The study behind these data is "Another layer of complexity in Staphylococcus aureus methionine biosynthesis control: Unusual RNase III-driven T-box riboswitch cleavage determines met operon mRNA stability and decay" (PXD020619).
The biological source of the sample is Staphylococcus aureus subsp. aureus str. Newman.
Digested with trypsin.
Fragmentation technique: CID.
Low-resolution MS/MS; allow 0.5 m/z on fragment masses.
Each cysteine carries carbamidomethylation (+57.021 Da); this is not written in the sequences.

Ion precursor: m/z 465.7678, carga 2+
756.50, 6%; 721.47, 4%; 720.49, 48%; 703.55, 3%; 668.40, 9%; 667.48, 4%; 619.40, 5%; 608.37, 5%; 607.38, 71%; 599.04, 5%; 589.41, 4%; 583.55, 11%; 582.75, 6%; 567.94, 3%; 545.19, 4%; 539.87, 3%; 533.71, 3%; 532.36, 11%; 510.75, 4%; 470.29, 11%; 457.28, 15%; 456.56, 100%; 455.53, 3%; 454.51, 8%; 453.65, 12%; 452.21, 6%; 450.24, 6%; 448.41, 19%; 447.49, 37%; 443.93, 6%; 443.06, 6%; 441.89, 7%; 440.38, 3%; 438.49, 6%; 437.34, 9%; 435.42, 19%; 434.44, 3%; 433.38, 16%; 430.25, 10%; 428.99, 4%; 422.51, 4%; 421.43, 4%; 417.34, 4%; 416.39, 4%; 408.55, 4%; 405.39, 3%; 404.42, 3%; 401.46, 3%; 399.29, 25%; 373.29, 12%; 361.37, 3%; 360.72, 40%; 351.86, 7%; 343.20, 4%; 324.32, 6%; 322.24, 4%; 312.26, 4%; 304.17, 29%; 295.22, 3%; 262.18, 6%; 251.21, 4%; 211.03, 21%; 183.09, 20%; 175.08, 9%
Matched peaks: y1 +R = 175.08; y2 +H = 312.26; y3 +S = 399.29; y4 +A = 470.29; y5 +H = 607.38; y5^2+ = 304.17; y6 +L = 720.49; y6^2+ = 360.72; b2 +(+26)-AL = 211.03; b3 +L = 324.32; b5 +HA = 532.36; b6 +S = 619.40; b7 +H = 756.50; y5-H2O = 589.41; a2 = 183.09; precursor-H2O^2+ = 456.56; y5 isotope = 608.37; y6 isotope = 721.47
Candidate: (+26)-ALLHASHR
Match confidence: fair, 75%
Not ruled out: none of these - speculative, 25%
Observed mass: 929.521 Da